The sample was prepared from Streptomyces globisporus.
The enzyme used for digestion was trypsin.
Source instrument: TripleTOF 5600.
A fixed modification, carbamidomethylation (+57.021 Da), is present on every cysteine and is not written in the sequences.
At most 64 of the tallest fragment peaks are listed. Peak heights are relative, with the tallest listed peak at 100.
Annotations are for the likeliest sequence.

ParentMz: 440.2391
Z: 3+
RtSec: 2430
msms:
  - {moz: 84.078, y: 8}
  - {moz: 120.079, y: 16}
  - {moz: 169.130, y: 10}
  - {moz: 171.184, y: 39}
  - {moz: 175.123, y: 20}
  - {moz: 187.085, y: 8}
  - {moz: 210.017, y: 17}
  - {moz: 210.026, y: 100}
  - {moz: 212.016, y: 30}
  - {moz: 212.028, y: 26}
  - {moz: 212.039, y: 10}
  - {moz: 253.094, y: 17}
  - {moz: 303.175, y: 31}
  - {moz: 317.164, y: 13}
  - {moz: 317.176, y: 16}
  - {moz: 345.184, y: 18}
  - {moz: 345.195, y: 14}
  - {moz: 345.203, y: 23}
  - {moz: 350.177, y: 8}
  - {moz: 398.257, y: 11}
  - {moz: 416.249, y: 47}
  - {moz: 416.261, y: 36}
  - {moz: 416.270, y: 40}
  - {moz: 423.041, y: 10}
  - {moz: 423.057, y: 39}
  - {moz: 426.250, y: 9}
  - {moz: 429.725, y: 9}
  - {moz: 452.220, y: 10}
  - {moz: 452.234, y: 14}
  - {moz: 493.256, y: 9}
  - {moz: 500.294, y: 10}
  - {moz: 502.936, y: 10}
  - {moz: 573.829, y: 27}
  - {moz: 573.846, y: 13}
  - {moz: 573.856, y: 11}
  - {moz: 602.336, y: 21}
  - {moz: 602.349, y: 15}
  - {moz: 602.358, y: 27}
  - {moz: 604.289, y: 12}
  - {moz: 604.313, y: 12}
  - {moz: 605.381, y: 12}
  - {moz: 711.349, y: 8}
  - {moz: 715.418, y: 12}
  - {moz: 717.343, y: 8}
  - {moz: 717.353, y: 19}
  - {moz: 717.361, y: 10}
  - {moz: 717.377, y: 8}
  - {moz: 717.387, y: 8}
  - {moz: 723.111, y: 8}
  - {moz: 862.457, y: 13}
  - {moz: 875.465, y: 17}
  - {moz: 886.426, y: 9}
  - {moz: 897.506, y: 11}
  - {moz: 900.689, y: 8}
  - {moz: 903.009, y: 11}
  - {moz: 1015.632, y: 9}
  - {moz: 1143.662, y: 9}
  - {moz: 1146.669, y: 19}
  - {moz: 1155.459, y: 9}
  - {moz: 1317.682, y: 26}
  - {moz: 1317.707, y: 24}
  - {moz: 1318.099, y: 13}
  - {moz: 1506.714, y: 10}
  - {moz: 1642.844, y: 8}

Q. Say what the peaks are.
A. Imm-F 120.079, y2 303.175, b6-H2O 2+ 350.177, y3 416.261, b7 2+ 452.234, y7 2+ 500.294, y8 2+ 573.829, y4 602.336, b5 604.289, y5 715.418, b6 717.361, b7-NH3 886.426, y8 1146.669

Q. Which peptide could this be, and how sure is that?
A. GDFRQLWIQR (near certain)